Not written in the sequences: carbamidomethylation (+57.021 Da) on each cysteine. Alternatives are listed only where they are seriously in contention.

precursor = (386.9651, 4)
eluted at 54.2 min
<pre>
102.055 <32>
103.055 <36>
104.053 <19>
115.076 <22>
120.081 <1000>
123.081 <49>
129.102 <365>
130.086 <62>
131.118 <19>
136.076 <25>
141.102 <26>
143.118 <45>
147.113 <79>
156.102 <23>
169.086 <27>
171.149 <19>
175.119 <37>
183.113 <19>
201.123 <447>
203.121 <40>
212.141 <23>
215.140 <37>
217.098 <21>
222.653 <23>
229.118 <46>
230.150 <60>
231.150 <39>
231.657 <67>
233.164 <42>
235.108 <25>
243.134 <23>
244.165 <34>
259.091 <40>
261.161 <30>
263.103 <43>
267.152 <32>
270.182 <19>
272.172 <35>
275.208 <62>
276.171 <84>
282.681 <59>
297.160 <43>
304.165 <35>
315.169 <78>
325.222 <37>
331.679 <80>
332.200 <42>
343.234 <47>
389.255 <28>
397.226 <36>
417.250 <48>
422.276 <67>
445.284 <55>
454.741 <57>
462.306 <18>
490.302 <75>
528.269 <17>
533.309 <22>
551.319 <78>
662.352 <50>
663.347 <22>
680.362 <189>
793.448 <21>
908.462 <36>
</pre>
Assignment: TKIFFDIEEFKK
ID confidence: 0.99
Competing matches: -
Molecular formula: C75H113N15O20
Precursor mass error: +1.7 ppm
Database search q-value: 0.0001
Protein: LINE-1 type transposase domain-containing protein 1 (L1td1, Q587J6)
Position in protein: 755-766
Annotated peaks: 147.113 = y1, 275.208 = y2, 422.276 = y3, 551.319 = y4, 680.362 = y5, 793.448 = y6, 397.226 = y6²⁺, 454.741 = y7²⁺, 528.269 = y8²⁺, 230.150 = b2, 343.234 = b3, 490.302 = b4, 129.102 = y1-H2O, 130.086 = y1-NH3, 533.309 = y4-H2O, 662.352 = y5-H2O, 331.679 = y5-H2O²⁺, 212.141 = b2-H2O, 325.222 = b3-H2O, 462.306 = a4, 201.123 = DI-CO internal, 215.140 = IE-CO internal, 229.118 = DI internal, 233.164 = IF-CO internal, 235.108 = FD-CO internal, 243.134 = IE internal, 259.091 = EE internal, 261.161 = IF internal, 263.103 = FD internal, 276.171 = FK internal, 389.255 = KIF internal, 102.055 = imm(E), 120.081 = imm(F)

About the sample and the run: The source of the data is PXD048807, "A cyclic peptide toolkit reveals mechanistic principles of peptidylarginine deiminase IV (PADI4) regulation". Derived from Mus musculus. Experimental condition: strain: E14 mouse embryonic stem cells; material: cell lysate; genotype: stable expression of human PADI4; extract: cyclic peptide pull-down. Protease for the digest: trypsin. MS/MS on Q Exactive, fragmentation by HCD.